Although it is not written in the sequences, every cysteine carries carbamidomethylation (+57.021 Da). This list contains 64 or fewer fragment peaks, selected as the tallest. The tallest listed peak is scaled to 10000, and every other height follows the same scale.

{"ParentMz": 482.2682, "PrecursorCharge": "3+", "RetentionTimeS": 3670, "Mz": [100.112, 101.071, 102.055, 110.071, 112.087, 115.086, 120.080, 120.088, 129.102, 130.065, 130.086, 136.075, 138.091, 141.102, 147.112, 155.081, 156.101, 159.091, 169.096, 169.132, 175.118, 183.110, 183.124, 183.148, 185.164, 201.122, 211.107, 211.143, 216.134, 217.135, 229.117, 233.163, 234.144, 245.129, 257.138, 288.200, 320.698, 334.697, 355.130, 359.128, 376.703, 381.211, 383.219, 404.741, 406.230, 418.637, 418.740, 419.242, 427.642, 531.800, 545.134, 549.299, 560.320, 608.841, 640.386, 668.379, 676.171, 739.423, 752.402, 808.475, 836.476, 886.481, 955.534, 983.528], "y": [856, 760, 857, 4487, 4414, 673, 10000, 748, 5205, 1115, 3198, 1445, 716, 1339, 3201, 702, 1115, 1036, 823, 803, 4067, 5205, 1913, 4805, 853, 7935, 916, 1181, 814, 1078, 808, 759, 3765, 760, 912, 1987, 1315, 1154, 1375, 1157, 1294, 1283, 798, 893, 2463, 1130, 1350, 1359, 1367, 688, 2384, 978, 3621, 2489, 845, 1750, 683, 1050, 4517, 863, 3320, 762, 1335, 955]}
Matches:
#1 EVPGLRPFPAFSK	99%
Monoisotopic mass: 1443.7874 Da | Error: -3.2 ppm | Intensity explained: 44% | Bonds covered: 7 of 12
Matched peaks: 102.055 (a1) | 112.087 (R-NH3 immonium) | 120.080 (F immonium) | 129.102 (y1-H2O) | 130.086 (y1-NH3) | 147.112 (y1) | 201.122 (a2) | 211.107 (b2-H2O) | 216.134 (y2-H2O) | 229.117 (b2) | 234.144 (y2) | 381.211 (y3) | 406.230 (y11³⁺) | 531.800 (y9²⁺) | 549.299 (y5) | 560.320 (y10²⁺) | 608.841 (y11²⁺) | 668.379 (internal PGLRPF)

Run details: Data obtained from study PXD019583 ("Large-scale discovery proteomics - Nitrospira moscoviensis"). The sample material stems from Nitrospira moscoviensis. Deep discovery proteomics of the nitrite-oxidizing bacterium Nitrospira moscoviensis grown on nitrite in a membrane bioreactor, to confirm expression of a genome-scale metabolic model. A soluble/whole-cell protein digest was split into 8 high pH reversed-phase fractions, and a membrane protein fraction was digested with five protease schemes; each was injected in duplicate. Experimental condition: run type: fraction series; strain: M-1; genome: NZ_CP011801.1; material: cells; medium: NOB mineral salts medium with nitrite; setting: membrane bioreactor, steady state; extract: soluble protein fraction, high pH reversed-phase fractionated; fraction: high pH fraction 6. The proteins were cleaved with trypsin. The experiment used Q Exactive as its mass spectrometer.